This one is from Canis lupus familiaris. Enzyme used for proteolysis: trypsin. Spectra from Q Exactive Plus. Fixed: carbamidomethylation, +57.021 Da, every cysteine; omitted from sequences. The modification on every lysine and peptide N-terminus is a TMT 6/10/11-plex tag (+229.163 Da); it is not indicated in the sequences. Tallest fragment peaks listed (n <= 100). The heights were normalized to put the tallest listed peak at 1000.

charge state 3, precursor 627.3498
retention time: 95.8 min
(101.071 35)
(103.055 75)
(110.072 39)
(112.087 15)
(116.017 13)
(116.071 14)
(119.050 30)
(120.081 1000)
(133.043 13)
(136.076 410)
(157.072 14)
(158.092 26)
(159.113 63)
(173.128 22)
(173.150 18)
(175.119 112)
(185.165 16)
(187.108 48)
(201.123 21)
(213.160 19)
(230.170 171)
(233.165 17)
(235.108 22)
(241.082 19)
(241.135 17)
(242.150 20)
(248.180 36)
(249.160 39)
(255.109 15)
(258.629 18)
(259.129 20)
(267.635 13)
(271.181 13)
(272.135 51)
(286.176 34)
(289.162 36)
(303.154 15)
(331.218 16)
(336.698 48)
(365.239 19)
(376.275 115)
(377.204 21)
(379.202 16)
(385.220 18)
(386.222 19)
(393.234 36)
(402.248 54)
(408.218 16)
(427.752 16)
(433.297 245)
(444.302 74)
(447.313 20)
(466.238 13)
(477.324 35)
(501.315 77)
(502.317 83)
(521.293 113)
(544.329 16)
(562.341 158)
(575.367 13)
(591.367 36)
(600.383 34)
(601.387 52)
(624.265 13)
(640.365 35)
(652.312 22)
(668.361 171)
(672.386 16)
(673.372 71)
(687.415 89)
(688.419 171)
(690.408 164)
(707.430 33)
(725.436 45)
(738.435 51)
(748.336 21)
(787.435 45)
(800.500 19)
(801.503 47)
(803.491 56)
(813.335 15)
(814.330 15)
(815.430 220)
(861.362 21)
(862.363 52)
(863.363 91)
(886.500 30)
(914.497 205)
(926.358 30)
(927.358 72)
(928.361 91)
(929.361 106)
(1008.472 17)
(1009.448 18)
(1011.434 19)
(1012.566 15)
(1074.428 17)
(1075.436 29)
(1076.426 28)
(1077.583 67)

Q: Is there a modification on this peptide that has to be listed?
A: No, none.

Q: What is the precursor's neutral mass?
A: Take the m/z, subtract 1.00728, multiply what remains by 3, and you get 1879.028 Da.

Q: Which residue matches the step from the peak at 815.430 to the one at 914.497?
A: Here the gap is 99.067, a match for valine (V) with its residue mass of 99.068.

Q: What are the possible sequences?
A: YQFFVYLQEGK
P(correct): 99%

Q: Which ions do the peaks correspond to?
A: [(101.071, "immonium Q"), (120.081, "immonium F"), (136.076, "immonium Y"), (230.170, "intact tag"), (242.150, "internal LQ"), (336.698, "y4-H2O++"), (365.239, "a1+"), (376.275, "y1+"), (393.234, "b1+"), (402.248, "y5++"), (433.297, "y2+"), (521.293, "b2+"), (544.329, "y3-H2O+"), (562.341, "y3+"), (640.365, "a3+"), (668.361, "b3+"), (672.386, "y4-H2O+"), (673.372, "y4-NH3+"), (787.435, "a4+"), (803.491, "y5+"), (815.430, "b4+"), (886.500, "a5+"), (914.497, "b5+")]

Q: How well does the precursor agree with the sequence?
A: From the calculated m/z, 627.3501, an error of -0.5 ppm follows.

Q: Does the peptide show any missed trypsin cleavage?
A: It has none.